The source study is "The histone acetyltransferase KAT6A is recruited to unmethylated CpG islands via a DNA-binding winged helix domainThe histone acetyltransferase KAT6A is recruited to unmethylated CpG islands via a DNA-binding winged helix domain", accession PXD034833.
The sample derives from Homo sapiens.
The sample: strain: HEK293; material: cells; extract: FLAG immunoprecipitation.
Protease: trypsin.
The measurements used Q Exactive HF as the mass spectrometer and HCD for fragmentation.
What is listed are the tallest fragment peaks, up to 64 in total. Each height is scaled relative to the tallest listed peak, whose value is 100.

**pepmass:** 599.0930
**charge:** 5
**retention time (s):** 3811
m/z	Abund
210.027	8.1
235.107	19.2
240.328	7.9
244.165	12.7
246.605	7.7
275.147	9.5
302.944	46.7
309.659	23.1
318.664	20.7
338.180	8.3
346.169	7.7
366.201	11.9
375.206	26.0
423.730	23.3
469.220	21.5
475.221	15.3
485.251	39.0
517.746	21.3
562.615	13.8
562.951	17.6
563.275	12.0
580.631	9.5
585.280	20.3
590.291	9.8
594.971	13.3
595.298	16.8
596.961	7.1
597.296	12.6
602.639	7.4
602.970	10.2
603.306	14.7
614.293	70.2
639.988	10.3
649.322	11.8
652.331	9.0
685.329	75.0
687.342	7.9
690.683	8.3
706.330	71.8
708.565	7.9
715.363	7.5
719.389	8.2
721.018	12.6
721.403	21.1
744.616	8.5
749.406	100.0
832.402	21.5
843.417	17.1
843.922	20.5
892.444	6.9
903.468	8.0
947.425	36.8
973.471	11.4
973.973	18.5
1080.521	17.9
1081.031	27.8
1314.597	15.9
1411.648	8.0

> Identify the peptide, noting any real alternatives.
  SRPAHSLPPGEDGRVEPYVDFAEFYR	confident

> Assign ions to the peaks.
* 275.147 = b5++
* 309.659 = b6-H2O++
* 318.664 = b6++
* 338.180 = y2
* 366.201 = b7-H2O++
* 375.206 = b7++
* 423.730 = b8++
* 475.221 = internal PYVD
* 485.251 = y3
* 562.615 = b16+++
* 562.951 = b16+++ 13C
* 594.971 = b17+++
* 614.293 = y4
* 649.322 = b18+++
* 685.329 = y5
* 749.406 = b7
* 832.402 = y6
* 843.417 = b16++
* 843.922 = b16++ 13C
* 947.425 = y7
* 973.471 = b18++
* 973.973 = b18++ 13C
* 1080.521 = b20++
* 1081.031 = b20++ 13C

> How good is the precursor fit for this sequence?
Compared with the calculated m/z (599.0935), the error amounts to -0.8 ppm.